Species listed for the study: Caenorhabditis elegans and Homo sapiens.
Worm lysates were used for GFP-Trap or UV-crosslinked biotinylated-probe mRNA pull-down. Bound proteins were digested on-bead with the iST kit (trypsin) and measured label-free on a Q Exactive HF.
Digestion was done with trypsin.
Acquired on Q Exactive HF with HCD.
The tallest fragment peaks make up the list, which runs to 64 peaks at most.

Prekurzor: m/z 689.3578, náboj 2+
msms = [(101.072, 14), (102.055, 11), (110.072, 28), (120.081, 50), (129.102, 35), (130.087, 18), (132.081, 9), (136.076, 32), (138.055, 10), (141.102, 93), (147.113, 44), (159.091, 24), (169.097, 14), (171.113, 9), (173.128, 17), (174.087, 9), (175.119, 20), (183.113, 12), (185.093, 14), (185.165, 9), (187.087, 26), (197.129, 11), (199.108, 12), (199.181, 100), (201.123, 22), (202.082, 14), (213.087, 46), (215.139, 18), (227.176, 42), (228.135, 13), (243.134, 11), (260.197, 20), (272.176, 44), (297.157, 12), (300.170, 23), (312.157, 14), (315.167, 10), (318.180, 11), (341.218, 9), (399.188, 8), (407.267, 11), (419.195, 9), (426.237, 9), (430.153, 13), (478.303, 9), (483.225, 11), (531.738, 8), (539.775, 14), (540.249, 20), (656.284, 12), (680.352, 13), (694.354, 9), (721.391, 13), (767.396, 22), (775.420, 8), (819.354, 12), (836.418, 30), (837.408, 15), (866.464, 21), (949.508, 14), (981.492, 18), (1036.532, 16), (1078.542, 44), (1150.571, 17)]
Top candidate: LWPDVSGAEYIK, probability 0.99
Modifications: none; Molecular formula: C65H96N14O19; Monoisotopic mass: 1376.6976 Da; Precursor error: +2.5 ppm; Matched intensity: 31%; Protein match: Lysine-specific demethylase 7 homolog (jmjd-1.2, Q9GYI0); Protein positions: 465-476; Measured neutral mass: 1376.701 Da; Residues whose order the peaks leave open: L1-W2, S6-Y10
Annotated peaks: {"immonium E": 102.055, "y1-H2O": 129.102, "y1-NH3": 130.087, "immonium Y": 136.076, "y1": 147.113, "immonium W": 159.091, "y2": 260.197, "a2": 272.176, "b2": 300.170, "internal PDV": 312.157, "internal VSGA": 315.167, "internal PDVS": 399.188, "y10 2+": 539.775, "y7": 767.396, "y8": 866.464, "y9": 981.492, "y10": 1078.542}
Probable co-eluting peptide: LLNSIDENAFLK (2+), giving b2 227.176, b3 341.218, y3 407.267, y4 478.303, y6 721.391, y7 836.418, y9 1036.532, y10 1150.571